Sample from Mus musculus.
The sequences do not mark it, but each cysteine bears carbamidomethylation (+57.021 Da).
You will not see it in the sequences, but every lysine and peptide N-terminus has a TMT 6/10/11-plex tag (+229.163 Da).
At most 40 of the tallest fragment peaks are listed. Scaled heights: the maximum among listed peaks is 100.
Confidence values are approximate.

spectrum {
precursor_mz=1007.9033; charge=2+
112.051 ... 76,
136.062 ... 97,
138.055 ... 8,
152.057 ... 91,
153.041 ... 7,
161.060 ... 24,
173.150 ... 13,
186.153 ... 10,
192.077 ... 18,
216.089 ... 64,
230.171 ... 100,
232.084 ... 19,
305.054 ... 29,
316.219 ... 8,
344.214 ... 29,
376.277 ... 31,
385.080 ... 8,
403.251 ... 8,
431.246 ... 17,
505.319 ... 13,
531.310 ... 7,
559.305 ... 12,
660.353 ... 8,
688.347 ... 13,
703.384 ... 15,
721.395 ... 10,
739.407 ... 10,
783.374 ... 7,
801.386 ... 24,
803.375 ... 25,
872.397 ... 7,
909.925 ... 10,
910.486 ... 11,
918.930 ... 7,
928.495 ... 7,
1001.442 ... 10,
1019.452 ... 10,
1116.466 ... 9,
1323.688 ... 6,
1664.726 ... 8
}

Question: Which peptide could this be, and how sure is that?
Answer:
1) NSQEDS(ph)EDS(ph)EEK - 0.99

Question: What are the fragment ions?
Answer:
ion	m/z
y1	376.277
y2	505.319
b1	344.214
b2	431.246
b3	559.305
b4	688.347
b5	803.375
y4-H3PO4	703.384
b6-H3PO4	872.397
b7-H3PO4	1001.442
b8-H3PO4	1116.466
a1	316.219
a2	403.251
a3	531.310
a4	660.353
cleaved tag	230.171

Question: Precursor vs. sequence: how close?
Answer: theoretical_mz=1007.9002; error=+3.0 ppm.

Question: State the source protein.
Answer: Nuclear ubiquitous casein and cyclin-dependent kinase substrate 1 (Nucks1, Q80XU3), residues 53 to 64.